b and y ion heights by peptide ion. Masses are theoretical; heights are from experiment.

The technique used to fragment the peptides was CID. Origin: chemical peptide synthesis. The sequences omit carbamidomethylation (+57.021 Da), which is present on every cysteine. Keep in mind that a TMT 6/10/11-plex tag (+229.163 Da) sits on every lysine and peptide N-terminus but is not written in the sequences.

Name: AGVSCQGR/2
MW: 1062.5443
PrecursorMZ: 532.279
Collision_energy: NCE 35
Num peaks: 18
175.119 240 y1
232.140 80 y2
260.618 20 y4++
301.207 340 b1
304.134 90 y5++
353.669 120 y6++
358.229 250 b2
360.199 110 y3
382.179 30 y7++
457.297 999 b3
520.230 480 y4
544.329 490 b4
607.262 539 y5
704.360 370 b5
706.330 200 y6
763.352 769 y7
832.418 370 b6
889.440 390 b7

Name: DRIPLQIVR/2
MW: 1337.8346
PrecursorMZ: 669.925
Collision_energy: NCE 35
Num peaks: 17
274.187 20 y2
345.197 120 b1
387.271 20 y3
476.793 110 b6++
497.830 999 y8++
501.298 140 b2
515.330 10 y4
533.335 140 b7++
582.869 250 b8++
614.382 60 b3
725.467 150 y6
824.519 10 b5
838.551 220 y7
952.578 60 b6
994.652 100 y8
1065.662 50 b7
1164.730 350 b8

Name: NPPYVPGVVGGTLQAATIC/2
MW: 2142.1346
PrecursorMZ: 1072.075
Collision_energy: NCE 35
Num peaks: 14
344.213 176 b1
701.382 176 b4
800.450 999 b5
991.488 176 y10
1053.593 176 b8
1152.661 411 b9
1209.683 59 b10
1343.699 470 y14
1367.752 59 b12
1442.767 59 y15
1480.836 118 b13
1608.895 59 b14
1750.969 118 b16
1799.936 235 y18

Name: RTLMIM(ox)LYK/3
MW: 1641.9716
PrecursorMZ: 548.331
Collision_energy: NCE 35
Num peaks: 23
244.163 57 b2++
270.173 86 y2++
300.705 57 b3++
326.715 29 y3++
366.225 257 b4++
376.276 999 y1
386.271 57 b1
400.233 200 y4++
422.767 400 b5++
456.775 86 y5++
487.319 114 b2
496.285 799 b6++
522.295 143 y6++
552.827 86 b7++
578.837 57 y7++
600.403 57 b3
634.359 143 b8++
652.423 742 y3
731.444 171 b4
799.459 143 y4
844.528 171 b5
912.543 29 y5
991.563 57 b6